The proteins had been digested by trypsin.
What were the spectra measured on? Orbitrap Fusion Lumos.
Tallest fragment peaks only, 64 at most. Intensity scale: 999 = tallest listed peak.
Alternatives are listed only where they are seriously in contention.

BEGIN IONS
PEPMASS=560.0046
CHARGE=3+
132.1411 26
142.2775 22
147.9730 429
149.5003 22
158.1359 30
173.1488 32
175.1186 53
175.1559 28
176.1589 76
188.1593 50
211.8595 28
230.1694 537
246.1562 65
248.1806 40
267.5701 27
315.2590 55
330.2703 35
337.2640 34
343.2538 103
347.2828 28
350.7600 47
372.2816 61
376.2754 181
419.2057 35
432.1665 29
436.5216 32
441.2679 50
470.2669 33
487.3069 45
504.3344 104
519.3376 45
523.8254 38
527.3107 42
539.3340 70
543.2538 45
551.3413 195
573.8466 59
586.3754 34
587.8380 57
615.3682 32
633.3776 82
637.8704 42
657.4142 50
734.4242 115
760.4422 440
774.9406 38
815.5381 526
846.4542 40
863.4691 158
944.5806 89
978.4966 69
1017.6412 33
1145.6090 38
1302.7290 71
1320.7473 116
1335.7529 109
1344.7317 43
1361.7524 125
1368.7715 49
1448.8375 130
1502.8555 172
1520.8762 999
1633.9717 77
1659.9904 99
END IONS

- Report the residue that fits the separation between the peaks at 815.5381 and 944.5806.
  Spacing 129.0425 -> glutamate (E), residue mass 129.0426.

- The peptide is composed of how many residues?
  8 residues.

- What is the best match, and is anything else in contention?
  [TMT6plex]-LK[TMT6plex]DETEQK[TMT6plex] (confidence 0.99)

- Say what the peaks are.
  {"whole tag": 230.17, "a1": 315.26, "b1": 343.25, "b2^2": 350.76, "y1": 376.28, "y2-NH3": 487.31, "y2": 504.33, "b6^2": 587.84, "y3-H2O": 615.37, "y3": 633.38, "y4": 734.42, "b3": 815.54, "y5": 863.47, "b4": 944.58, "y6": 978.50, "b7": 1302.73, "y7": 1335.75}